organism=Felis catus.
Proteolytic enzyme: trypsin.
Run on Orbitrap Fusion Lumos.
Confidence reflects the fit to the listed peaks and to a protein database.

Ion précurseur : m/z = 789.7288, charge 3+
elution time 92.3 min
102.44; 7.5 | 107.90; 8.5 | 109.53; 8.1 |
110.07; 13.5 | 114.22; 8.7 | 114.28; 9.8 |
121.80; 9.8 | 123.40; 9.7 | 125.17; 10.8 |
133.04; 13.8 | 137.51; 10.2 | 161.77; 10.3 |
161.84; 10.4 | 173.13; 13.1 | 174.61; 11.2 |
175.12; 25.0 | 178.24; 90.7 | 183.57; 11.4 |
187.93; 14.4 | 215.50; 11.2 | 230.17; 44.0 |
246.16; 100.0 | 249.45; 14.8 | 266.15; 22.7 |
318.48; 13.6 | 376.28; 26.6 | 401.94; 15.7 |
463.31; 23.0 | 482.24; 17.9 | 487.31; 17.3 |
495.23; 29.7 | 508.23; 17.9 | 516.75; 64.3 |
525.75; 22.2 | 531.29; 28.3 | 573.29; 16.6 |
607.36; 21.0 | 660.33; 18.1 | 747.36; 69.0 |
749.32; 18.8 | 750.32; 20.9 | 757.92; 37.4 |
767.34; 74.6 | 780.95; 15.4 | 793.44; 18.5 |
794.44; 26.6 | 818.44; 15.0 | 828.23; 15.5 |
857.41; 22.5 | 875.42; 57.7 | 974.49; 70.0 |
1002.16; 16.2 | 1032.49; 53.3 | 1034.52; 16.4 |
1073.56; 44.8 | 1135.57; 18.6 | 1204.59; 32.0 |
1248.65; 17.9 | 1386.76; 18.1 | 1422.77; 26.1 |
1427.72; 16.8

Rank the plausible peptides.
  NGSHVANSPVSIMVVQSEIGDAR	secure, 99%

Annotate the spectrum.
y2 at 246.16; b8 at 767.34; y9 at 974.49; y7 at 747.36; b11-H2O++ at 516.75; y8 at 875.42; b11-H2O at 1032.49; y10 at 1073.56; y11 at 1204.59; b5 at 495.23; y5 at 531.29; y1 at 175.12; y5++ at 266.15; y8-H2O at 857.41; b11++ at 525.75; b8-NH3 at 750.32; y6 at 660.33; b10++ at 482.24; b12-H2O++ at 573.29; H immonium at 110.07

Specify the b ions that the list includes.
b5, b8, b10 and b11.

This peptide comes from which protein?
Calponin-homology (CH) domain-containing protein (FLNB, A0ABI7YC43), residues 2012 to 2034.

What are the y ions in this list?
y1, y2, y5, y6, y7, y8, y9, y10 and y11.